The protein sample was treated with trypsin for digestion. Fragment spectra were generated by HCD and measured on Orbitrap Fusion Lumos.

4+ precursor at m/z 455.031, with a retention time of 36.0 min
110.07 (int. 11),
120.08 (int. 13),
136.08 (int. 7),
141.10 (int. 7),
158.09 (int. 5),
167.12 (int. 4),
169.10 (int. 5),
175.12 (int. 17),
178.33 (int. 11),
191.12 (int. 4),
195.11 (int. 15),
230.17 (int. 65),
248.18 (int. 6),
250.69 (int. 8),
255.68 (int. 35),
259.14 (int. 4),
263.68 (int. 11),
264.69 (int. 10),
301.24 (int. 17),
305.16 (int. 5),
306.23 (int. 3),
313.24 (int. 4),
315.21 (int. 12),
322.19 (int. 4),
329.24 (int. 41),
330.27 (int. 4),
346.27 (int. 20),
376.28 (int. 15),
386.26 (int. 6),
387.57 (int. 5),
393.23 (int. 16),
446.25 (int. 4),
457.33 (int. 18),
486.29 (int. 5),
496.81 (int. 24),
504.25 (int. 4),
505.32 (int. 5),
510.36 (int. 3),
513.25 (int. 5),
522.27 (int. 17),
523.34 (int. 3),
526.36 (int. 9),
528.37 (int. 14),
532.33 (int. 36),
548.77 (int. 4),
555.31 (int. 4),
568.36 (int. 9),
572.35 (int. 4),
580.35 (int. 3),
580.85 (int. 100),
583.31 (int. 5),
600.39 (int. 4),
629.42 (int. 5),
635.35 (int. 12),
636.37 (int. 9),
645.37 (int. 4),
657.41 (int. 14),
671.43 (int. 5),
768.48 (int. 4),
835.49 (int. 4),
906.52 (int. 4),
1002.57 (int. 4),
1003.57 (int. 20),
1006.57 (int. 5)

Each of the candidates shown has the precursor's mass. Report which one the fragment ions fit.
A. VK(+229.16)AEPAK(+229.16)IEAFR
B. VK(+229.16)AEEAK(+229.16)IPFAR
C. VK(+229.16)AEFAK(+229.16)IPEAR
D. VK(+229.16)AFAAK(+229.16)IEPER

VK(+229.16)AEPAK(+229.16)IEAFR, labeled A.

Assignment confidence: 0.99
Annotated peaks: {"immonium F": 120.08, "internal PA-28": 141.10, "y1-17": 158.09, "internal PA": 169.10, "y1": 175.12, "cleaved tag": 230.17, "b3-18^2+": 255.68, "b3^2+": 264.69, "y2-17": 305.16, "y2": 322.19, "y8^3+": 387.57, "y3": 393.23, "b2": 457.33, "y6^2+": 496.81, "y4-18": 504.25, "b3-18": 510.36, "y4": 522.27, "internal PAK(+229.16)": 526.36, "b3": 528.37, "y7^2+": 532.33, "y8-17^2+": 572.35, "y8^2+": 580.85, "internal K(+229.16)IE": 600.39, "a4": 629.42, "y5": 635.35, "y9-18^2+": 636.37, "y9^2+": 645.37, "b4": 657.41, "internal AK(+229.16)IE": 671.43, "internal PAK(+229.16)IE": 768.48}